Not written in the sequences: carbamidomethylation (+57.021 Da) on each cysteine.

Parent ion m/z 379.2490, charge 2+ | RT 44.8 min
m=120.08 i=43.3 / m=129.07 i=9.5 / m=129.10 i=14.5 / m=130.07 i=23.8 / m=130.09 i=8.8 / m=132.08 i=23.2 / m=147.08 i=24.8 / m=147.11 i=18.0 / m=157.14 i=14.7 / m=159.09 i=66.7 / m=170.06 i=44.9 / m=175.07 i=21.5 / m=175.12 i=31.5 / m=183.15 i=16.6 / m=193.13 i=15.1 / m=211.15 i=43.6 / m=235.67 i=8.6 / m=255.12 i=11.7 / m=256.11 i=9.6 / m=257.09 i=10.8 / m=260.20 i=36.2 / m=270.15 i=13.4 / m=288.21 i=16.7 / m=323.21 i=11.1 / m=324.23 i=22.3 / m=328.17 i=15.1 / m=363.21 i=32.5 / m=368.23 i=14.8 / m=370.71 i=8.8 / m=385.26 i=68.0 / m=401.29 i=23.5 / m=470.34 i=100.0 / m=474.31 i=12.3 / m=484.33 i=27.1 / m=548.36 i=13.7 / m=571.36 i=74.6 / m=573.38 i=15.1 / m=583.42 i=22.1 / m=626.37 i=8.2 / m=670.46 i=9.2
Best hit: SSIPLLK
ID confidence: 75%
Runners-up: SSIPLIK (prob. 20%)
Precursor neutral mass: 756.483 Da
Fragment annotation (top candidate):
m=120.08 i=43.3 (?) / m=129.07 i=9.5 (?) / m=129.10 i=14.5 (y1-18) / m=130.07 i=23.8 (?) / m=130.09 i=8.8 (y1-17) / m=132.08 i=23.2 (?) / m=147.08 i=24.8 (a2) / m=147.11 i=18.0 (y1) / m=157.14 i=14.7 (?) / m=159.09 i=66.7 (?) / m=170.06 i=44.9 (?) / m=175.07 i=21.5 (b2) / m=175.12 i=31.5 (?) / m=183.15 i=16.6 (?) / m=193.13 i=15.1 (?) / m=211.15 i=43.6 (?) / m=235.67 i=8.6 (y4^2+) / m=255.12 i=11.7 (?) / m=256.11 i=9.6 (?) / m=257.09 i=10.8 (?) / m=260.20 i=36.2 (y2) / m=270.15 i=13.4 (b3-18) / m=288.21 i=16.7 (?) / m=323.21 i=11.1 (?) / m=324.23 i=22.3 (internal IPL) / m=328.17 i=15.1 (?) / m=363.21 i=32.5 (?) / m=368.23 i=14.8 (?) / m=370.71 i=8.8 (?) / m=385.26 i=68.0 (?) / m=401.29 i=23.5 (?) / m=470.34 i=100.0 (y4) / m=474.31 i=12.3 (?) / m=484.33 i=27.1 (?) / m=548.36 i=13.7 (?) / m=571.36 i=74.6 (?) / m=573.38 i=15.1 (?) / m=583.42 i=22.1 (y5) / m=626.37 i=8.2 (?) / m=670.46 i=9.2 (y6)

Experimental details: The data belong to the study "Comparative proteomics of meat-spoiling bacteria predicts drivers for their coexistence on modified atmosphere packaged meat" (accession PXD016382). Conditions of this sample: material: bacterial cells; medium: meat simulation medium; time: exponential growth phase. Peptides were generated by digestion with trypsin. Precursors were fragmented using HCD; instrument: Q Exactive HF-X.